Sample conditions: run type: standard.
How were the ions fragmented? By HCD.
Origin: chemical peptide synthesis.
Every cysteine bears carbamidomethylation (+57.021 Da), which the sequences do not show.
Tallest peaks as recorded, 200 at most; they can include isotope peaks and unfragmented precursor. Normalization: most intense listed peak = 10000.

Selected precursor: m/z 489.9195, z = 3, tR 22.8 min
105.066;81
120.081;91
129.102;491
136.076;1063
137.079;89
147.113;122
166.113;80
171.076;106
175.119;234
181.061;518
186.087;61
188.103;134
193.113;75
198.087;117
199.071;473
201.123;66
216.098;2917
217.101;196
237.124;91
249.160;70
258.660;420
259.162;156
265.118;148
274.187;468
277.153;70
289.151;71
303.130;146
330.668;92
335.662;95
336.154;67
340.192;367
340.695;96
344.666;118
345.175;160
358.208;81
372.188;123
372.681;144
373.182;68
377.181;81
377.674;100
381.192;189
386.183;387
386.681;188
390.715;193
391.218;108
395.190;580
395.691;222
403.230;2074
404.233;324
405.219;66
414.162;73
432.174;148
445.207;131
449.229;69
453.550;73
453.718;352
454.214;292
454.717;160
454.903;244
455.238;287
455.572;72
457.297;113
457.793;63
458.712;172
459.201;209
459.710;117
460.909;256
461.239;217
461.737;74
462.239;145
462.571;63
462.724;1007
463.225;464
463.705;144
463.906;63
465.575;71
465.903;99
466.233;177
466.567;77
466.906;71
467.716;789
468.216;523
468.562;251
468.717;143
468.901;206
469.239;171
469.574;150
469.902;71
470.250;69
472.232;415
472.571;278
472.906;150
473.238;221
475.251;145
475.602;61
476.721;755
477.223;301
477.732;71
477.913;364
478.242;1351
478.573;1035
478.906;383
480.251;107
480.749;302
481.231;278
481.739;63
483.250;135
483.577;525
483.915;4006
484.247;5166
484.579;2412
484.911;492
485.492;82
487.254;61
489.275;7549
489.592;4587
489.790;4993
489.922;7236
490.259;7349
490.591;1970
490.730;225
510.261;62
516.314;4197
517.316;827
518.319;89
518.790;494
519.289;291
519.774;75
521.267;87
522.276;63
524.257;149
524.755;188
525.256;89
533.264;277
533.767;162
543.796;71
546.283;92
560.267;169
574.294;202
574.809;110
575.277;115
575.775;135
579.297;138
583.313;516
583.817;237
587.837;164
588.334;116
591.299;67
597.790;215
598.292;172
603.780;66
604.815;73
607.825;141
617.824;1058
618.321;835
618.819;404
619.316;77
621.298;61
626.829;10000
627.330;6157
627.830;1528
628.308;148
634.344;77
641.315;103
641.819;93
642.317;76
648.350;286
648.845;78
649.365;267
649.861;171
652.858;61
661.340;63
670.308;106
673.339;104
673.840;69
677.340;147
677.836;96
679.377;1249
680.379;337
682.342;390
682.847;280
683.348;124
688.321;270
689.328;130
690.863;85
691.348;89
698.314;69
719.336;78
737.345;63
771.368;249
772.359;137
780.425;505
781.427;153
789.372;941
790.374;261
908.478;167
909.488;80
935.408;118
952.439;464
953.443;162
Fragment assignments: 175.119 y1, 274.187 y2, 403.230 y3, 516.314 y4, 258.660 y4^2, 679.377 y5, 340.192 y5^2, 780.425 y6, 390.715 y6^2, 908.478 y7, 518.790 y8^2, 583.313 y9^2, 626.829 y10^2, 690.863 y11^2, 460.909 y11^3, 216.098 b2, 303.130 b3, 432.174 b4, 560.267 b5, 688.321 b6, 344.666 b6^2, 789.372 b7, 395.190 b7^2, 952.439 b8, 476.721 b8^2, 533.264 b9^2, 597.790 b10^2, 193.113 y3-18^2, 617.824 y10-18^2, 682.342 y11-17^2, 198.087 b2-18, 199.071 b2-17, 414.162 b4-18, 670.308 b6-18, 335.662 b6-18^2, 336.154 b6-17^2, 771.368 b7-18, 386.183 b7-18^2, 935.408 b8-17, 467.716 b8-18^2, 524.257 b9-18^2, 524.755 b9-17^2, 188.103 a2, 483.915 precursor-18^3, 484.247 precursor-17^3, 489.922 precursor^3, 237.124 TY-28 internal, 249.160 YL-28 internal, 265.118 TY internal, 277.153 YL internal, 345.175 SEK internal, 358.208 KQT internal, 473.238 QSEK internal, 487.254 EKQT internal, 521.267 KQTY internal, 136.076 immonium Y, 137.079 immonium Y M+1, 217.101 b2 M+1, 259.162 y4^2 M+1, 340.695 y5^2 M+1, 386.681 b7-18^2 M+1, 391.218 y6^2 M+1, 395.691 b7^2 M+1, 404.233 y3 M+1, 461.239 y11^3 M+1, 468.216 b8-18^2 M+1, 468.717 b8-18^2 M+2, 477.223 b8^2 M+1, 484.579 precursor-17^3 M+1, 484.911 precursor-17^3 M+2, 490.259 precursor^3 M+1, 490.591 precursor^3 M+2, 517.316 y4 M+1, 518.319 y4 M+2, 519.289 y8^2 M+1, 522.276 KQTY internal M+1, 525.256 b9-17^2 M+1, 533.767 b9^2 M+1, 583.817 y9^2 M+1, 598.292 b10^2 M+1, 618.321 y10-18^2 M+1, 618.819 y10-18^2 M+2, 619.316 y10-18^2 M+3, 627.330 y10^2 M+1, 627.830 y10^2 M+2, 680.379 y5 M+1, 682.847 y11-17^2 M+1, 683.348 y11-17^2 M+2, 689.328 b6 M+1, 781.427 y6 M+1, 790.374 b7 M+1, 909.488 y7 M+1, 953.443 b8 M+1
Peptide candidates:
- SQSEKQTYLEVR: near certain
Modifications: none; Precursor error: +0.1 ppm; Observed mass: 1466.737 Da; Stretches of unproven order: none